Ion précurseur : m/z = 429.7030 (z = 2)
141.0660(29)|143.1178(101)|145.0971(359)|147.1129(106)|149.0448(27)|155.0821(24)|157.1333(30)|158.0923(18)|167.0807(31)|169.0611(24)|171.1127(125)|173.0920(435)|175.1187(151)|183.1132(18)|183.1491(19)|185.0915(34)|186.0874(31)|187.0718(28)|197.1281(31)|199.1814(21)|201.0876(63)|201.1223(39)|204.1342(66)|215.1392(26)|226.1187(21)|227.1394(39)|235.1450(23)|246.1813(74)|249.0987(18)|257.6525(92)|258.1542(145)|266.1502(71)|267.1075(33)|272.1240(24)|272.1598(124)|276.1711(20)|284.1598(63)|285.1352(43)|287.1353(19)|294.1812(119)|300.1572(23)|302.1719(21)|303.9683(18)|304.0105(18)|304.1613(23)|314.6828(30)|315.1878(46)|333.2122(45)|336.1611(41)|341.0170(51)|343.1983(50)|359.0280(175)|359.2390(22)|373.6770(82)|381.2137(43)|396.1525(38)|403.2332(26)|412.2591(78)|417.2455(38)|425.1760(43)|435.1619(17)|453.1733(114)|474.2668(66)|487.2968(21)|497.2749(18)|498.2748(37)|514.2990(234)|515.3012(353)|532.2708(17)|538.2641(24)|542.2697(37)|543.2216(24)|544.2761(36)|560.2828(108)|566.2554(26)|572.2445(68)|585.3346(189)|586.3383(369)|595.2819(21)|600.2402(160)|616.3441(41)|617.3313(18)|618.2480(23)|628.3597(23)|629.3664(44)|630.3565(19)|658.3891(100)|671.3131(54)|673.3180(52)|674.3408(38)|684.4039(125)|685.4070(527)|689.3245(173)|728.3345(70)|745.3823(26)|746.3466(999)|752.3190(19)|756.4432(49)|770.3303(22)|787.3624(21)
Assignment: ANEYSFK, probability 0.90
Formula: C39H55N9O13
Error: -0.6 ppm
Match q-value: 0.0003
From protein: [Pyruvate dehydrogenase [acetyl-transferring]]-phosphatase 1, mitochondrial (PDP1, P35816)
Neutral mass: 857.391 Da
Stretches of unproven order: none
Peak labels: y1 at 147.11; a2 at 158.09; b2-17 at 169.06; b2 at 186.09; y2-18 at 276.17; a3 at 287.14; y2 at 294.18; y3 at 381.21; y4 at 544.28; y5 at 673.32; y6-17 at 770.33; y6 at 787.36
Probable second peptide in the scan: TAVAPIER/2 at m/z 428.75, with b2 at 173.09; y1 at 175.12; b3 at 272.16; y2 at 304.16; b4 at 343.20; y3 at 417.25; y4 at 514.30; y5 at 585.33; y6 at 684.40

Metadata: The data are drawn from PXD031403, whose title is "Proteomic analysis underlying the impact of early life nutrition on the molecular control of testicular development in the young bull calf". Sample from Bos taurus. Sample details: material: testes parenchyma. Digestion enzyme: trypsin. Spectra were recorded on Q Exactive using HCD fragmentation.